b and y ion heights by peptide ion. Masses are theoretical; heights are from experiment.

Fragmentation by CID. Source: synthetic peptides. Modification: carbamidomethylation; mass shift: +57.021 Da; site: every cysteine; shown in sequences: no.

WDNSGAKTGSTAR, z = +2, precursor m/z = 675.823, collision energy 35
302.1135  5.05 <b2>,
347.2037  2.02 <y3>,
416.1565  4.04 <b3>,
424.7329  4.04 <y9^2+>,
434.2358  4.04 <y4>,
459.2092  2.02 <b9^2+>,
468.2489  8.08 <y10^2+>,
491.2572  27.27 <y5>,
503.1885  4.04 <b4>,
525.2703  100.00 <y11^2+>,
560.2100  2.02 <b5>,
582.7838  22.22 <y12^2+>,
588.7676  3.03 <b12^2+>,
592.3049  59.62 <y6>,
631.2471  8.08 <b6>,
720.3999  26.27 <y7>,
759.3420  5.05 <b7>,
791.4370  12.12 <y8>,
848.4584  26.27 <y9>,
860.3897  7.07 <b8>,
917.4112  3.03 <b9>,
935.4905  15.15 <y10>,
1004.4432  1.01 <b10>,
1049.5334  6.06 <y11>,
1105.4908  1.01 <b11>,
1164.5603  3.03 <y12>,
1176.5280  5.05 <b12>

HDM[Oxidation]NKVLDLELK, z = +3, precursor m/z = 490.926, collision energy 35
147.1128  2.00 <y1>,
251.6654  1.00 <y4^2+>,
253.0931  6.00 <b2>,
260.1969  18.01 <y2>,
309.1789  1.00 <y5^2+>,
321.6368  12.00 <b5^2+>,
365.7209  6.00 <y6^2+>,
371.1711  64.01 <b6^2+>,
389.2395  6.00 <y3>,
400.1285  5.00 <b3>,
415.2551  8.00 <y7^2+>,
427.7131  30.00 <b7^2+>,
479.3026  100.00 <y8^2+>,
485.2266  2.00 <b8^2+>,
502.3235  14.00 <y4>,
514.1714  2.00 <b4>,
536.3240  3.00 <y9^2+>,
541.7686  5.00 <b9^2+>,
606.2899  34.01 <b10^2+>,
609.8417  5.00 <y10^2+>,
617.3505  54.98 <y5>,
642.2664  26.00 <b5>,
662.8319  7.00 <b11^2+>,
667.3552  4.00 <y11^2+>,
730.4345  74.02 <y6>,
741.3348  9.00 <b6>,
829.5029  6.00 <y7>,
854.4189  2.00 <b7>

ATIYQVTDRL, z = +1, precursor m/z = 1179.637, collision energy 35
504.2776  4.54 <y4>,
577.2980  4.54 <b5>,
603.3461  9.09 <y5>,
676.3665  9.09 <b6>,
731.4046  9.09 <y6>,
892.4411  4.54 <b8>,
894.4680  9.09 <y7>,
1007.5520  9.09 <y8>,
1048.5422  100.00 <b9>

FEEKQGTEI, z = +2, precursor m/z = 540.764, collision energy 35
261.1445  5.00 <y2>,
277.1183  52.98 <b2>,
362.1922  2.00 <y3>,
402.7085  3.00 <y7^2+>,
406.1609  15.00 <b3>,
410.6954  4.00 <b7^2+>,
419.2137  3.00 <y4>,
467.2298  4.00 <y8^2+>,
475.2167  68.99 <b8^2+>,
534.2559  1.00 <b4>,
547.2722  3.00 <y5>,
662.3144  9.00 <b5>,
675.3672  23.00 <y6>,
719.3359  4.00 <b6>,
804.4098  100.00 <y7>,
820.3835  21.00 <b7>,
933.4524  6.00 <y8>,
949.4261  23.00 <b8>

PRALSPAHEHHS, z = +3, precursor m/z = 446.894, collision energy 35
243.1088  9.75 <y2>,
254.1611  2.44 <b2>,
311.6872  12.19 <b6^2+>,
323.6382  19.51 <y5^2+>,
347.2057  7.32 <b7^2+>,
380.1677  9.75 <y3>,
407.6832  7.32 <y7^2+>,
415.7352  21.95 <b8^2+>,
438.2823  4.88 <b4>,
480.2565  21.95 <b9^2+>,
507.7412  2.44 <y9^2+>,
509.2103  12.19 <y4>,
525.3143  17.08 <b5>,
543.2598  2.44 <y10^2+>,
548.7859  100.00 <b10^2+>,
617.3154  24.39 <b11^2+>,
646.2692  9.75 <y5>,
693.4042  24.39 <b7>

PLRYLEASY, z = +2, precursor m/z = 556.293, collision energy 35
182.0812  42.99 <y1>,
211.1441  4.00 <b2>,
269.1132  50.98 <y2>,
322.2000  6.00 <b5^2+>,
340.1503  9.00 <y3>,
367.2452  10.00 <b3>,
386.7213  20.00 <b6^2+>,
422.2398  35.01 <b7^2+>,
451.2243  21.00 <y7^2+>,
465.7558  100.00 <b8^2+>,
469.1929  11.00 <y4>,
507.7664  1.00 <y8^2+>,
530.3085  10.00 <b4>,
582.2770  2.00 <y5>,
643.3926  34.01 <b5>,
745.3403  5.00 <y6>,
772.4352  46.00 <b6>,
843.4723  83.98 <b7>,
901.4414  9.00 <y7>,
930.5043  64.99 <b8>,
1014.5255  2.00 <y8>

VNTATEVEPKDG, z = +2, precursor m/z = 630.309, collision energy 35
214.1186  1.00 <b2>,
315.1663  5.00 <b3>,
319.1612  5.00 <y3>,
386.2034  8.00 <b4>,
387.1874  3.00 <y7^2+>,
416.2140  100.00 <y4>,
437.7113  3.00 <y8^2+>,
473.2298  1.00 <y9^2+>,
487.2511  7.00 <b5>,
523.7537  8.00 <y10^2+>,
545.2566  33.01 <y5>,
580.7751  7.00 <y11^2+>,
592.7933  50.98 <b11^2+>,
616.2937  12.00 <b6>,
644.3250  17.00 <y6>,
715.3621  26.00 <b7>,
773.3676  15.00 <y7>,
844.4047  81.98 <b8>,
874.4153  30.00 <y8>,
941.4575  4.00 <b9>,
945.4524  12.00 <y9>,
1046.5000  9.00 <y10>,
1069.5524  6.00 <b10>